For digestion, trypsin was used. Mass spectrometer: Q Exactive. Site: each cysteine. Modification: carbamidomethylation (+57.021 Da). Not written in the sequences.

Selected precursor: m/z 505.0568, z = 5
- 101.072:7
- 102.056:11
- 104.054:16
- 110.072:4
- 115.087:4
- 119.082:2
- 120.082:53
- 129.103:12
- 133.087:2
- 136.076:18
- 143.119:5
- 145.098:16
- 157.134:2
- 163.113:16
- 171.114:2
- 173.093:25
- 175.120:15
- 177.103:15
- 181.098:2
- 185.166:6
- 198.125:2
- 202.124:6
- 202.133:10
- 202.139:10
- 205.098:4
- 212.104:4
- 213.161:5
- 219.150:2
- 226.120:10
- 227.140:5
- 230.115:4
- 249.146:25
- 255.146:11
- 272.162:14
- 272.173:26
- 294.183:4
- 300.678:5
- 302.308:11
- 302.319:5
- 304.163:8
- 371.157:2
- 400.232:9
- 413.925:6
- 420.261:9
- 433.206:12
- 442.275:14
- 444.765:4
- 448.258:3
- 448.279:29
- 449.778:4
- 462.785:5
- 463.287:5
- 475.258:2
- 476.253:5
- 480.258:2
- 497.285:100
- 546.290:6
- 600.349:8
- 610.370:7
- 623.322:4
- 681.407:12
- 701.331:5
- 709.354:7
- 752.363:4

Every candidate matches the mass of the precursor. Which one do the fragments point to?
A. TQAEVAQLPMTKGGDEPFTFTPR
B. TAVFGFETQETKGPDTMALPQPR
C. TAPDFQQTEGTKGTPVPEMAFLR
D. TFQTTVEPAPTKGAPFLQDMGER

TAVFGFETQETKGPDTMALPQPR, option B.

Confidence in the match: 99%
Peak assignments: 101.072 is imm(Q); 102.056 is imm(E); 104.054 is imm(M); 120.082 is imm(F); 143.119 is internal AV-CO; 145.098 is a2; 171.114 is internal AV; 173.093 is b2; 175.120 is y1; 177.103 is internal FG-CO; 198.125 is internal PQ-CO; 205.098 is internal FG; 212.104 is internal TQ-H2O; 226.120 is internal PQ; 230.115 is internal TQ; 249.146 is y4++; 255.146 is y2-NH3; 272.162 is b3; 272.173 is y2; 371.157 is internal GPDT; 400.232 is y3; 448.258 is a5; 476.253 is b5; 480.258 is y4-NH3; 497.285 is y4; 610.370 is y5; 623.322 is b6; 681.407 is y6; 752.363 is b7